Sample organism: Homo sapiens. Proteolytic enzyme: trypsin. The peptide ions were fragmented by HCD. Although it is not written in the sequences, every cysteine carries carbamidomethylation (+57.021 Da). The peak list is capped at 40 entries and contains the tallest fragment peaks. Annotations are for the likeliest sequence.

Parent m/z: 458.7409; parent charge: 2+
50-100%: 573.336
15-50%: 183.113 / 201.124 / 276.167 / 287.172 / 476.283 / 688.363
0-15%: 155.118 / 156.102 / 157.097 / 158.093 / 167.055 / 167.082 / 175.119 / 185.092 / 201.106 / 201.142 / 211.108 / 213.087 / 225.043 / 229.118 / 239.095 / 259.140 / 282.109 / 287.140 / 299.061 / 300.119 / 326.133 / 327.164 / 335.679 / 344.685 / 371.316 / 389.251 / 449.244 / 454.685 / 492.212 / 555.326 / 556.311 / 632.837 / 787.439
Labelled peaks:
175.12  y1 +R
276.17  y2 +T
389.25  y3 +I
476.28  y4 +S
573.34  y5 +P
287.17  y5++
688.36  y6 +D
344.69  y6++
787.44  y7 +V
229.12  b2 +Q[Deamidated]V
158.09  y1-NH3
259.14  y2-NH3
555.33  y5-H2O
556.31  y5-NH3
335.68  y6-H2O++
211.11  b2-H2O
326.13  b3-H2O
201.12  a2
157.10  PS-CO internal
167.08  PS-H2O internal
185.09  PS internal
213.09  DP internal
282.11  DPS-H2O internal
300.12  DPS internal
Proposed peptide: Q[Deamidated]VDPSITR - 99%
Mods: deamidation on Q1 | Molecular formula: C38H65N11O15 | Theoretical neutral mass: 915.4662 Da | Mass error: +1.2 ppm | Matched intensity: 83% | Bonds covered: 7 of 7 | Protein: Protein MEMO1 (MEMO1, Q9Y316) | Taxon: Homo sapiens | Residues whose order the peaks leave open: none